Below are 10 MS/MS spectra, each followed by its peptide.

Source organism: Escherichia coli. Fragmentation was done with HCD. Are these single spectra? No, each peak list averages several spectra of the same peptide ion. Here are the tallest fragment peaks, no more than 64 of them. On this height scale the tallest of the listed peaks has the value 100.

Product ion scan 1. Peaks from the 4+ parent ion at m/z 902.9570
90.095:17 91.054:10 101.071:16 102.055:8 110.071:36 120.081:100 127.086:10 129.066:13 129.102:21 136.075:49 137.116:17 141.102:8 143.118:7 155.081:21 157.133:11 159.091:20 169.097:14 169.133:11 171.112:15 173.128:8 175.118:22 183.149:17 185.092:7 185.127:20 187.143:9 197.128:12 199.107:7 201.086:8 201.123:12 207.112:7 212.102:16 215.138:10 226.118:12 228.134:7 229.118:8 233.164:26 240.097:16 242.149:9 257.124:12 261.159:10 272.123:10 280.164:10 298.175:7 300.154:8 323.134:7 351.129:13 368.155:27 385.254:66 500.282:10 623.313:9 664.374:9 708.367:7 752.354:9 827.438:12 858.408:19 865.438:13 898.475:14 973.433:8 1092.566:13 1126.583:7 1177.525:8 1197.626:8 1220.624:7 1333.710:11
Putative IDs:
* IADTWELKKDEIIHPLPAYTPGFDGWDDPLR, 90%
Molecular formula: C168H246N40O49
Monoisotopic mass: 3607.7987 Da
Share of listed intensity explained: 47%
Taxon: Escherichia coli
Peak annotations:
| m/z | ion |
|---|---|
| 120.08 | F immonium |
| 385.25 | y3 |
| 136.08 | Y immonium |
| 110.07 | H immonium |
| 175.12 | y1 |
| 155.08 | internal PG |
| 159.09 | W immonium |
| 185.13 | b2 |
| 858.41 | y7 |
| 171.11 | internal TP-CO |
| 169.10 | internal PA |
| 157.13 | a2 |
| 500.28 | y4 |
| 127.09 | internal PG-CO |
| 1177.53 | y10 |
| 973.43 | y8 |
| 300.15 | b3 |
| 102.06 | E immonium |
| 141.10 | internal PA-CO |
| 199.11 | internal TP |

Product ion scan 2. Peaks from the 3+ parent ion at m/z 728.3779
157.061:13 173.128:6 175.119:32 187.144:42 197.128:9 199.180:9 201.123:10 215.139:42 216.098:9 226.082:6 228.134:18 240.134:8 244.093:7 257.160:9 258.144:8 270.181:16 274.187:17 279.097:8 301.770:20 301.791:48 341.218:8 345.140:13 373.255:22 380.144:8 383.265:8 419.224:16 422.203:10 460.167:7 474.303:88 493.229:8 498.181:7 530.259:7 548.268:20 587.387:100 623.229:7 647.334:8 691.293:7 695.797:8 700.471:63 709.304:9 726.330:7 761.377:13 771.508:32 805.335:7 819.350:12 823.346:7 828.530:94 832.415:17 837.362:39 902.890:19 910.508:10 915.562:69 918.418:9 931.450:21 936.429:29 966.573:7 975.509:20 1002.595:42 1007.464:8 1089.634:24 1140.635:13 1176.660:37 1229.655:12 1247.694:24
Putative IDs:
* ITYDSEQVASSSSGALITVVR, 99%
Molecular formula: C93H155N25O35
Monoisotopic mass: 2182.1117 Da
Share of listed intensity explained: 72%
Taxon: Escherichia coli
Peak annotations:
| m/z | ion |
|---|---|
| 587.39 | y5 |
| 828.53 | y8 |
| 474.30 | y4 |
| 915.56 | y9 |
| 700.47 | y6 |
| 215.14 | b2 |
| 1002.60 | y10 |
| 187.14 | a2 |
| 837.36 | b7 |
| 1176.66 | y12 |
| 771.51 | y7 |
| 175.12 | y1 |
| 936.43 | b8 |
| 1089.63 | y11 |
| 1247.69 | y13 |
| 373.26 | y3 |
| 228.13 | internal QV |
| 274.19 | y2 |
| 345.14 | internal SEQ |
| 819.35 | b7-H2O |
| 201.12 | internal TV |
| 709.30 | b6 |
| 918.42 | b8-H2O |
| 216.10 | internal SGA |
| 197.13 | b2-H2O |
| 257.16 | y2-NH3 |
| 493.23 | b4 |
| 258.14 | internal VAS |
| 380.14 | internal TYD |
| 1007.46 | b9 |
| 240.13 | internal VAS-H2O |
| 279.10 | internal YD |
| 460.17 | internal DSEQ |
| 691.29 | b6-H2O |
| 173.13 | internal TV-CO |

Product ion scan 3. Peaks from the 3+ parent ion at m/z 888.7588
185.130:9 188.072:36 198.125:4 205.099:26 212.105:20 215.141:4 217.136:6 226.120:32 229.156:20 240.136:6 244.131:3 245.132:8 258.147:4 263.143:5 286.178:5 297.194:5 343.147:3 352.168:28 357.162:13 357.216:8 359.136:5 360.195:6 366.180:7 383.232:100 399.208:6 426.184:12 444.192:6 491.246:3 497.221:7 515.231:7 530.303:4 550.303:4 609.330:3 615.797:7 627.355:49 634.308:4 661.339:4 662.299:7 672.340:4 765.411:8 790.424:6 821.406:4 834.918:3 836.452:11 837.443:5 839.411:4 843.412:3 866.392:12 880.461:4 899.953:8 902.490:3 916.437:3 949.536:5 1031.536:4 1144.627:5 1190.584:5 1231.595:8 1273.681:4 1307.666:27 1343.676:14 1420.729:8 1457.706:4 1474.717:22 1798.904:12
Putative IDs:
* IAATMDNAQKGEIMPNIPQMSAFW, 90%
Molecular formula: C117H182N30O35S3
Monoisotopic mass: 2663.2546 Da
Share of listed intensity explained: 35%
Peak annotations:
| m/z | ion |
|---|---|
| 226.12 | internal AAT-H2O |
| 352.17 | y2 |
| 205.10 | y1 |
| 1474.72 | b14 |
| 1343.68 | b13 |
| 357.16 | internal PQM |
| 1798.90 | b17 |
| 866.39 | y7 |
| 185.13 | b2 |
| 357.22 | b4 |
| 899.95 | b17^2 |
| 515.23 | internal PQMSA |
| 662.30 | internal PQMSAF |
| 615.80 | b12^2 |
| 444.19 | internal PQMS |
| 1190.58 | y10 |
| 672.34 | b13^2 |
| 550.30 | internal PNIPQ |
| 843.41 | b16^2 |
| 343.15 | internal MPN |
| 916.44 | b9 |
| 244.13 | internal AAT |

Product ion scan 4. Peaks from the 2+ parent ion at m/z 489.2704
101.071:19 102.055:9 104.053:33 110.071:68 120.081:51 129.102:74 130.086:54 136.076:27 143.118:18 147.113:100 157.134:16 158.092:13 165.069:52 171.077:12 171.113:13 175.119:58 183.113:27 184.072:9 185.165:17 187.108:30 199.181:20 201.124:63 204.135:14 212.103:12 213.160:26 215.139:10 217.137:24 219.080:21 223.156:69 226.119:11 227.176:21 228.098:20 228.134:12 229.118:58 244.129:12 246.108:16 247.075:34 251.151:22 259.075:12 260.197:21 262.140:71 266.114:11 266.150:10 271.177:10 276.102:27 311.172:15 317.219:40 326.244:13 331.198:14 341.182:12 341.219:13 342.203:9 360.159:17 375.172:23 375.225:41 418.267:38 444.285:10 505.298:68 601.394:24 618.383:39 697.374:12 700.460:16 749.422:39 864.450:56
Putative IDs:
* IDMLSTGIK, 99%
Molecular formula: C42H76N10O14S
Monoisotopic mass: 976.5263 Da
Share of listed intensity explained: 40%
Taxon: Escherichia coli
Peak annotations:
| m/z | ion |
|---|---|
| 147.11 | y1 |
| 129.10 | y1-H2O |
| 505.30 | y5 |
| 201.12 | a2 |
| 229.12 | b2 |
| 864.45 | y8 |
| 130.09 | y1-NH3 |
| 317.22 | y3 |
| 618.38 | y6 |
| 749.42 | y7 |
| 418.27 | y4 |
| 104.05 | M immonium |
| 260.20 | y2 |
| 228.10 | internal STG-H2O |
| 360.16 | b3 |
| 246.11 | internal STG |

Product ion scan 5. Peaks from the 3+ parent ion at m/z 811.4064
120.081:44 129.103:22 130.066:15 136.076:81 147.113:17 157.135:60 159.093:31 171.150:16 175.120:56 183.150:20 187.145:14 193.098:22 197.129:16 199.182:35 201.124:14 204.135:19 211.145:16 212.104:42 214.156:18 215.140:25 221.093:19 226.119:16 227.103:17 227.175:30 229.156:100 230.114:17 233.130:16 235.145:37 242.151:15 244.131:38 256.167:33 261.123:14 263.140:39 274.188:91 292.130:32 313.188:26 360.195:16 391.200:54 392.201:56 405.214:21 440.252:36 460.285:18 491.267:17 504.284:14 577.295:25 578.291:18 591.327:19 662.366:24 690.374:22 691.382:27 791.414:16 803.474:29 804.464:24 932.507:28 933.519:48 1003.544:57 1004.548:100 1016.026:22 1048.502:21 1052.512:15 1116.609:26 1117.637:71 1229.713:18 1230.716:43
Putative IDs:
* ILELLAQN(deam)DIMEEQEAMALTR, 90%
Molecular formula: C103H174N26O37S2
Monoisotopic mass: 2431.1975 Da
Share of listed intensity explained: 11%
Taxon: Escherichia coli
Peak annotations:
| m/z | ion |
|---|---|
| 175.12 | y1 |
| 199.18 | a2 |
| 227.18 | b2 |
| 662.37 | y6 |
| 1048.50 | y9 |
| 591.33 | y5 |
| 460.29 | y4 |
| 791.41 | y7 |

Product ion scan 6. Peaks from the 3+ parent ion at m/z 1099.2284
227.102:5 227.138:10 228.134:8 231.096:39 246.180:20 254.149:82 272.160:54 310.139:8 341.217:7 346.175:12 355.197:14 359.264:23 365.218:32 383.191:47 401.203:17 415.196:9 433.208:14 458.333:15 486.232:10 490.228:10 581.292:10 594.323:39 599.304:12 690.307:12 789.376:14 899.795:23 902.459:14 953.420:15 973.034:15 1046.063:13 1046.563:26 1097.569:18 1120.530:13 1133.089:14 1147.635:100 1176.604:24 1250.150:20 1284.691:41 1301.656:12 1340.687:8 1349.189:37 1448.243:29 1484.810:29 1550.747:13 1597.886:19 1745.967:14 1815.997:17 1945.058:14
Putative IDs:
* ITEPTPTFSAC(cam)FGAAFLSLHPTQYAEVLVK, 90%
Molecular formula: C153H231N35O44S
Monoisotopic mass: 3294.6635 Da
Share of listed intensity explained: 33%
Taxon: Escherichia coli
Peak annotations:
| m/z | ion |
|---|---|
| 1147.64 | y10 |
| 1284.69 | y11 |
| 1484.81 | y13 |
| 1046.56 | y19^2+i |
| 359.26 | y3 |
| 246.18 | y2 |
| 1597.89 | y14 |
| 1816.00 | y16 |
| 458.33 | y4 |
| 433.21 | internal PTFS |
| 1046.06 | y19^2 |
| 690.31 | internal PTQYAE |
| 346.18 | internal PTF |
| 490.23 | internal PTQY |

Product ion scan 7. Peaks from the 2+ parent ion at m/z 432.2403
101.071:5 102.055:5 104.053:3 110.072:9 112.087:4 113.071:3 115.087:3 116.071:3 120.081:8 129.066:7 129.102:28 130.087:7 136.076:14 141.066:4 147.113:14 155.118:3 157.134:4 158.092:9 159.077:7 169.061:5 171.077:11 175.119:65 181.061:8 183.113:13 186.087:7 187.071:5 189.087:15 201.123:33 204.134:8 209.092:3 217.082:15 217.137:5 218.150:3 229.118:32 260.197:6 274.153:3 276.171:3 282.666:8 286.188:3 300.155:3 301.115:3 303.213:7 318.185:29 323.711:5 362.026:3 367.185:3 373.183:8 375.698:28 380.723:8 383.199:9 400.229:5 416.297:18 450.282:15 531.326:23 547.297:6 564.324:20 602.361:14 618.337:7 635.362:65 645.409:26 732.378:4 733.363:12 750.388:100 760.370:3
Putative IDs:
* IDANFKR, 99%
Molecular formula: C38H62N12O11
Monoisotopic mass: 862.4661 Da
Share of listed intensity explained: 60%
Taxon: Escherichia coli
Peak annotations:
| m/z | ion |
|---|---|
| 750.39 | y6 |
| 635.36 | y5 |
| 175.12 | y1 |
| 201.12 | a2 |
| 229.12 | b2 |
| 318.19 | y5^2 |
| 375.70 | y6^2 |
| 564.32 | y4 |
| 450.28 | y3 |
| 733.36 | y6-NH3 |
| 158.09 | y1-NH3 |
| 120.08 | F immonium |
| 282.67 | y4^2 |
| 303.21 | y2 |
| 618.34 | y5-NH3 |
| 159.08 | internal DA-CO |
| 186.09 | internal AN |
| 547.30 | y4-NH3 |
| 187.07 | internal DA |
| 112.09 | R-NH3 immonium |
| 732.38 | y6-H2O |
| 286.19 | y2-NH3 |
| 301.12 | internal DAN |
| 276.17 | internal FK |
| 367.19 | y6-NH3^2 |
| 300.16 | b3 |
| 274.15 | y4-NH3^2 |

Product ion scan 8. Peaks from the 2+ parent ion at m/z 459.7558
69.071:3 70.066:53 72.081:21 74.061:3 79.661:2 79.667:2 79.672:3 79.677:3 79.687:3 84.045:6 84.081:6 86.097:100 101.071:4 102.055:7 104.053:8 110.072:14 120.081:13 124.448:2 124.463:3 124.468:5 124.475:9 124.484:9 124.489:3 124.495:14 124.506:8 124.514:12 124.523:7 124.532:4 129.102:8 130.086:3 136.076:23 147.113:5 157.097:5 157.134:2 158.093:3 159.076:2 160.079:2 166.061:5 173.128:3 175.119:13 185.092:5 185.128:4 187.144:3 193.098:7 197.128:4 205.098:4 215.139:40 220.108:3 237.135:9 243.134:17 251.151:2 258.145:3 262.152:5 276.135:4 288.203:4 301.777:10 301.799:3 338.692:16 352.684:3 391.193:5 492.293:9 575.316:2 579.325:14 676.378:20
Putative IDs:
* IEPSGFLR, 99%
Molecular formula: C42H67N11O12
Monoisotopic mass: 917.4971 Da
Share of listed intensity explained: 55%
Taxon: Escherichia coli
Peak annotations:
| m/z | ion |
|---|---|
| 86.10 | L/I immonium |
| 70.07 | P immonium |
| 215.14 | a2 |
| 676.38 | y6 |
| 243.13 | b2 |
| 338.69 | y6^2 |
| 579.33 | y5 |
| 175.12 | y1 |
| 120.08 | F immonium |
| 492.29 | y4 |
| 102.06 | E immonium |
| 84.05 | E-H2O immonium |
| 185.09 | internal PS |
| 157.10 | internal PS-CO |
| 205.10 | internal GF |
| 288.20 | y2 |
| 158.09 | y1-NH3 |

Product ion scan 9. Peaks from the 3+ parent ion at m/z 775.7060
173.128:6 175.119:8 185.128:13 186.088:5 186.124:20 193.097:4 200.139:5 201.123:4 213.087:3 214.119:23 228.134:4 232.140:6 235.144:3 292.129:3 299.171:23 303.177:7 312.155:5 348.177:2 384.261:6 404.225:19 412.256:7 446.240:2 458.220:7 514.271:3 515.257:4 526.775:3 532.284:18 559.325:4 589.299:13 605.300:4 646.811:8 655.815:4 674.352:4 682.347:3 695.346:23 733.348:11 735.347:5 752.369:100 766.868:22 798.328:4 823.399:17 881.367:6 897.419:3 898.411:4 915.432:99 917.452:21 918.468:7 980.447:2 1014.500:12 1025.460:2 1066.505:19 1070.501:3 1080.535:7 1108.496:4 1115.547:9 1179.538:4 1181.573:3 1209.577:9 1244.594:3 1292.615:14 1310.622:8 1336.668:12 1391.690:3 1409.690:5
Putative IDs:
* IAN(deam)LFDKDYETVYGYQTAGR, 99%
Molecular formula: C105H153N25O35
Monoisotopic mass: 2324.0961 Da
Share of listed intensity explained: 51%
Taxon: Escherichia coli
Peak annotations:
| m/z | ion |
|---|---|
| 752.37 | y7 |
| 915.43 | y8 |
| 695.35 | y6 |
| 404.23 | y4 |
| 532.28 | y5 |
| 185.13 | b2 |
| 1014.50 | y9 |
| 1115.55 | y10 |
| 175.12 | y1 |
| 303.18 | y3 |
| 458.22 | y8^2 |
| 232.14 | y2 |
| 173.13 | internal TV-CO |
| 735.35 | y7-NH3 |
| 515.26 | y5-NH3 |
| 898.41 | y8-NH3 |
| 201.12 | internal TV |
| 514.27 | y5-H2O |
| 897.42 | b15^2 |
| 292.13 | internal YQ |
| 1244.59 | y11 |
| 348.18 | y6^2 |

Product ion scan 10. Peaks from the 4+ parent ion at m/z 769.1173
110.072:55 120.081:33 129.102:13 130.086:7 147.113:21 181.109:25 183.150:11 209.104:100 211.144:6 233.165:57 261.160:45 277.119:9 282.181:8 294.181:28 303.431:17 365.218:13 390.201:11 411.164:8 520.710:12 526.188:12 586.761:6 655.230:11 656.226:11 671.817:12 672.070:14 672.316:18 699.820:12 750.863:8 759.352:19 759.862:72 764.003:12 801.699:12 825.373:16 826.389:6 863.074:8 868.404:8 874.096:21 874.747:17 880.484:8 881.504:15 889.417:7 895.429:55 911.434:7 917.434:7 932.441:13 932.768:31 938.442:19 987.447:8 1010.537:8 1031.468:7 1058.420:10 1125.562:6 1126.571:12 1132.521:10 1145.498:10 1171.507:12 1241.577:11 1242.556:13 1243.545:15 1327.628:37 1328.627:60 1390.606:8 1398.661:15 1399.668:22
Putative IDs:
* IFEPLALTTGVRM(ox)DDHETYGEHWSPR, 90%
Molecular formula: C136H201N37O43S
Monoisotopic mass: 3072.4400 Da
Share of listed intensity explained: 37%
Taxon: Escherichia coli
Peak annotations:
| m/z | ion |
|---|---|
| 233.17 | a2 |
| 895.43 | y23^3 |
| 110.07 | H immonium |
| 261.16 | b2 |
| 120.08 | F immonium |
| 938.44 | y24^3 |
| 672.32 | y23^4+2i |
| 825.37 | y21^3 |
| 1243.55 | y10-H2O |
| 672.07 | y23^4+i |
| 671.82 | y23^4 |
| 699.82 | y11^2 |
| 801.70 | y20^3 |
| 764.00 | y19^3 |
| 390.20 | b3 |
| 1132.52 | y9 |
| 1145.50 | y19^2 |
| 868.40 | y7 |
| 987.45 | y25^3 |
| 282.18 | internal PLA |
| 863.07 | y22^3 |
| 1031.47 | y8 |